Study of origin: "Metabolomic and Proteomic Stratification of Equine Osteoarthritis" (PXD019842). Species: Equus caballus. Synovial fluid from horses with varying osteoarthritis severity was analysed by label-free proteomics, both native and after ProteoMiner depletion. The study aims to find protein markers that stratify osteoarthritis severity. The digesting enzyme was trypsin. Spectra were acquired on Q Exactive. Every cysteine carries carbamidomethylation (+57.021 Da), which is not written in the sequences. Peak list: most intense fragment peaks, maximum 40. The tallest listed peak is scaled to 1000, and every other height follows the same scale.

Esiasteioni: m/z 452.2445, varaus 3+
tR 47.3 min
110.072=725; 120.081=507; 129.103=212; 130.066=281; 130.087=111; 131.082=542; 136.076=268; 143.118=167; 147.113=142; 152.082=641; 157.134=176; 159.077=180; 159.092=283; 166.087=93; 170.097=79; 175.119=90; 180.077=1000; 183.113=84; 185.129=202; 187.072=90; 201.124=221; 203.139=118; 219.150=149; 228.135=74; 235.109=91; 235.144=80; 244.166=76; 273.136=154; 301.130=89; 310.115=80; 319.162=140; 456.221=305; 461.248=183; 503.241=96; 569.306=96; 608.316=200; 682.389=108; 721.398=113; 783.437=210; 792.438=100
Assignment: SAINWTLIHGDK - 99%
Modified residues: none; Chemical formula: C61H95N17O18; Backbone bonds with an ion: 7 of 11; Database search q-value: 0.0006; Species: Equus caballus; Observed mass: 1353.712 Da
Annotated peaks:
110.072  immonium H
129.103  y1-H2O
130.087  y1-NH3
131.082  a2
147.113  y1
159.077  b2
159.092  immonium W
244.166  a3
310.115  internal HGD
319.162  y3
456.221  y4
569.306  y5
682.389  y6
783.437  y7